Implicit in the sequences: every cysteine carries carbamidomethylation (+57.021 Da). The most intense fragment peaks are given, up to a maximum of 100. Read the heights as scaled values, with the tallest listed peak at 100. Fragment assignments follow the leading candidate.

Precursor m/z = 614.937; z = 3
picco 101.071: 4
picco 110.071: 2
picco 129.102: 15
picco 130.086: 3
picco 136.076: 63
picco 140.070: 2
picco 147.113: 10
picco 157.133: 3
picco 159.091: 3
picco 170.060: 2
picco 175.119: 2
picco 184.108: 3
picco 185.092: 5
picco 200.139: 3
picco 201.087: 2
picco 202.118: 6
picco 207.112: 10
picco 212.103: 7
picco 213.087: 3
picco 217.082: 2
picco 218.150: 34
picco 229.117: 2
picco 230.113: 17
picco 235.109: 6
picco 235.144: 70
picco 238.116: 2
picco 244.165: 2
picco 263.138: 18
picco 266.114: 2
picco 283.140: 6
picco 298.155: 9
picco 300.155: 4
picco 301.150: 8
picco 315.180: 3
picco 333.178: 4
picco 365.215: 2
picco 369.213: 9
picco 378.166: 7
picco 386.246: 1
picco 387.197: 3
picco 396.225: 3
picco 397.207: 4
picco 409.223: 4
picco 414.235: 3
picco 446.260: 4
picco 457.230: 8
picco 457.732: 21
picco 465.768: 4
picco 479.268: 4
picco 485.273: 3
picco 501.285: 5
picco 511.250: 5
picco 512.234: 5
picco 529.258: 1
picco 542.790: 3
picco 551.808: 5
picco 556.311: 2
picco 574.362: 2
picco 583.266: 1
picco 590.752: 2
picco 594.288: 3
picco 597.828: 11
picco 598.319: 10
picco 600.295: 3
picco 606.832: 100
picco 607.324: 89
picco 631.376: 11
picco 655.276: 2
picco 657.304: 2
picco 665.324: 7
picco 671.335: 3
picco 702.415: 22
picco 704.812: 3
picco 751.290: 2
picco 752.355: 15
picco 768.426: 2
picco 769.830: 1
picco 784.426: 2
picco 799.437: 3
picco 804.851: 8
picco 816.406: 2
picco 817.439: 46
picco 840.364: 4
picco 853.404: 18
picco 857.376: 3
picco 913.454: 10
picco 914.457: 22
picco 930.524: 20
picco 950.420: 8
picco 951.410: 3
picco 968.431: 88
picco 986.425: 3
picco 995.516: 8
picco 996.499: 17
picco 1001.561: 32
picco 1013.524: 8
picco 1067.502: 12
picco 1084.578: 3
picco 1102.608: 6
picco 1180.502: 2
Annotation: immonium H (110.07), immonium Y (136.08), y1 (175.12), a2 (207.11), b2 (235.11), y10^2+ (590.75), y11^2+ (655.28), y5 (657.30), y12^2+ (704.81), y14^2+ (804.85), y15^2+ (840.36), b8 (857.38), b9 (986.43), y10 (1180.50)
Putative IDs:
* YAAEVEGHEAEMTYSR	confident, 99%
Formula: C78H115N21O29S
Calculated monoisotopic mass: 1841.7890 Da
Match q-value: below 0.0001
Neutral mass: 1841.789 Da
Another precursor seems to contribute: YVDTSADNFAK/2 at m/z 615.78, with y1 (147.11), y2 (218.15), b2 (263.14), y3 (365.22), b3 (378.17), y5 (594.29), y6 (665.32), y7 (752.36), y8 (853.40), y9 (968.43), y10 (1067.50)

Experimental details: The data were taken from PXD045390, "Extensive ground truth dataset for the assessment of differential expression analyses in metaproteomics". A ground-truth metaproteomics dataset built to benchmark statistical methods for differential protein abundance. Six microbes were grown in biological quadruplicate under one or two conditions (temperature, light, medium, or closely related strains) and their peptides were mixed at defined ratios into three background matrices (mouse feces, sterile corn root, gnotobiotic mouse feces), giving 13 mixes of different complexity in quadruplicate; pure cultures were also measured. Protease for the digest: trypsin. The instrument was Orbitrap Exploris 480, and the fragmentation method was HCD.